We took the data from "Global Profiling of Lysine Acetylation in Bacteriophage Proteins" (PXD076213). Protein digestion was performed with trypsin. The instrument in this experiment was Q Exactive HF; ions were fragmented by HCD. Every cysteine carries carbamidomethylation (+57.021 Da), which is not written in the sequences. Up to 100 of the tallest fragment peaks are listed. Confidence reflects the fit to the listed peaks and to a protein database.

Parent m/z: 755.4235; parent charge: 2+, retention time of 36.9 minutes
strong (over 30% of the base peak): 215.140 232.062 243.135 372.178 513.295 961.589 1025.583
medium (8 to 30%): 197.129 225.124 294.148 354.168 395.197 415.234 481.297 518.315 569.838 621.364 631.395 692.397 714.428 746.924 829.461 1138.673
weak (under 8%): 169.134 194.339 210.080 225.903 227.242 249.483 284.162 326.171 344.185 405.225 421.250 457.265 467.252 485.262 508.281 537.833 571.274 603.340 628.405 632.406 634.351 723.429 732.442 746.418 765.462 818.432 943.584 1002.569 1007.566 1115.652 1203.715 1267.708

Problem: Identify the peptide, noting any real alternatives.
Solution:
1) ELEIPVHALITM[Oxidation]K [very high, 99%]

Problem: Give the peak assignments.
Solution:
mz,ion
294.148,y_2+
395.197,y_3+
508.281,y_4+
621.364,y_5+
692.397,y_6+
829.461,y_7+
415.234,y_7++
1025.583,y_9+
513.295,y_9++
1138.673,y_10+
569.838,y_10++
1267.708,y_11+
634.351,y_11++
243.135,b_2+
372.178,b_3+
485.262,b_4+
1002.569,b_9+
1115.652,b_10+
628.405,y_6-CH4SO+
765.462,y_7-CH4SO+
961.589,y_9-CH4SO+
1007.566,y_9-H2O+
481.297,y_9-CH4SO++
1203.715,y_11-CH4SO+
225.124,b_2-H2O+
354.168,b_3-H2O+
467.252,b_4-H2O+
215.140,a_2+
344.185,a_3+
457.265,a_4+
746.418,prec-H2O++
169.134,PV-CO internal
197.129,PV internal
405.225,PVHA internal
631.395,PVHALI internal
746.924,prec-H2O++ isotope